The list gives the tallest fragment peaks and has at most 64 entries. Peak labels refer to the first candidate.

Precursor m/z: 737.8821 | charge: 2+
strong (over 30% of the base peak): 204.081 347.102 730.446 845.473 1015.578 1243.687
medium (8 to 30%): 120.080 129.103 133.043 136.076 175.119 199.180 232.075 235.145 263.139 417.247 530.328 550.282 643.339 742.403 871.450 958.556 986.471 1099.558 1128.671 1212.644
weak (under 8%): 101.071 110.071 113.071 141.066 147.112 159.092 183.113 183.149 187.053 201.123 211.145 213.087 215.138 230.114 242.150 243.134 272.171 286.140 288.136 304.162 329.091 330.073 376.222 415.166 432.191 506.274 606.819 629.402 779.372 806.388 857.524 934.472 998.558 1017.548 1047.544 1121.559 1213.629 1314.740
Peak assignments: y1+ at 175.119 | y2+ at 304.162 | y3+ at 417.247 | y4+ at 530.328 | y5+ at 629.402 | y6+ at 730.446 | y7+ at 845.473 | y8+ at 958.556 | y9+ at 1015.578 | y10+ at 1128.671 | y11+ at 1243.687 | b2+ at 232.075 | b3+ at 347.102 | y9-NH3+ at 998.558 | b3-H2O+ at 329.091 | a1+ at 133.043 | a2+ at 204.081 | internal-TV-H2O at 183.113 | internal-TV at 201.123 | internal-IE-CO at 215.138 | internal-IE at 243.134 | internal-DLG at 286.140
Ranked matches: {"C(cam)ADLGLDTVIIER": 0.99}
Modifications: carbamidomethylation on C1
Molecular formula: C62H107N17O22S
Monoisotopic mass: 1473.7497 Da
Precursor mass error: -0.1 ppm
Explained intensity: 60%
Order taken from the database: C1-A2

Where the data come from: Sample origin: Vibrio cholerae O1 biovar El Tor str. N16961. Recorded for this sample: strain: N16961; material: membrane fraction; fraction: gel band 10. Digestion protease: trypsin. Mass spectrometer used: Orbitrap Fusion Lumos.